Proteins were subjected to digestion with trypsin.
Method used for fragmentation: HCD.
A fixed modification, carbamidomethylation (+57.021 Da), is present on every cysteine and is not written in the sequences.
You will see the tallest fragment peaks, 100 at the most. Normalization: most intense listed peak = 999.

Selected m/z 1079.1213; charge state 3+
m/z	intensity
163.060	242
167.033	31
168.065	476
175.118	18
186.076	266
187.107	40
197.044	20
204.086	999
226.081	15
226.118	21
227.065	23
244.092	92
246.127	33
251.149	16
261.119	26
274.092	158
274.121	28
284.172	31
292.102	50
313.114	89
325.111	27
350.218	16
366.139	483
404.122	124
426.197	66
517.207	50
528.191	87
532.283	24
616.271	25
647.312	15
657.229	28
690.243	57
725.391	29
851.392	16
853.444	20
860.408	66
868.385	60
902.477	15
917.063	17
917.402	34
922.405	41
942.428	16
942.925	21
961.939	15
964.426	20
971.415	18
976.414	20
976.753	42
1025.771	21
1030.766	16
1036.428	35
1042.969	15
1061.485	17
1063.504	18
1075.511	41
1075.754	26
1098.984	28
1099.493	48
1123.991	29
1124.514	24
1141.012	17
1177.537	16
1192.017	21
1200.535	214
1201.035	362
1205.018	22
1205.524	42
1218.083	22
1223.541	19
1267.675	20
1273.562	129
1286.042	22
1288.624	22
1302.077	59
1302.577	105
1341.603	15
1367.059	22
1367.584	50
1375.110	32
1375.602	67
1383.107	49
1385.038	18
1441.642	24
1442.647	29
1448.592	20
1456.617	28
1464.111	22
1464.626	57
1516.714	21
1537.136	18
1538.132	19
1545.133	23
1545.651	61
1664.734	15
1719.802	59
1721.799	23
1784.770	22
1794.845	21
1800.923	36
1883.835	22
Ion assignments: 168.065 [HexNAc-2H2O], 186.076 [HexNAc-H2O], 204.086 [HexNAc], 226.081 [b2-H2O], 227.065 [b2-NH3], 244.092 [b2], 246.127 [int(CI-CO)], 274.121 [int(CI)], 284.172 [y2], 366.139 [HexHexNAc], 404.122 [b3], 517.207 [b4], 528.191 [Hex2HexNAc], 532.283 [y4], 616.271 [b5], 647.312 [y5], 868.385 [Y2³⁺], 917.063 [Y2+Fuc³⁺], 917.402 [Y2+Fuc³⁺ 13C], 922.405 [Y3³⁺], 976.414 [Y4³⁺], 976.753 [Y4³⁺ 13C], 1098.984 [Y0²⁺], 1099.493 [Y0²⁺ 13C], 1200.535 [Y1²⁺], 1201.035 [Y1²⁺ 13C], 1205.524 [b10-H2O], 1273.562 [Y1+Fuc²⁺], 1302.077 [Y2²⁺], 1302.577 [Y2²⁺ 13C], 1375.110 [Y2+Fuc²⁺], 1375.602 [Y2+Fuc²⁺ 13C], 1383.107 [Y3²⁺], 1464.111 [Y4²⁺], 1545.133 [Y5²⁺]
Hits:
  DQCIVDDITYNVNDTFHK, glycosylated (about 1038 Da of glycan, composition uncertain)	probable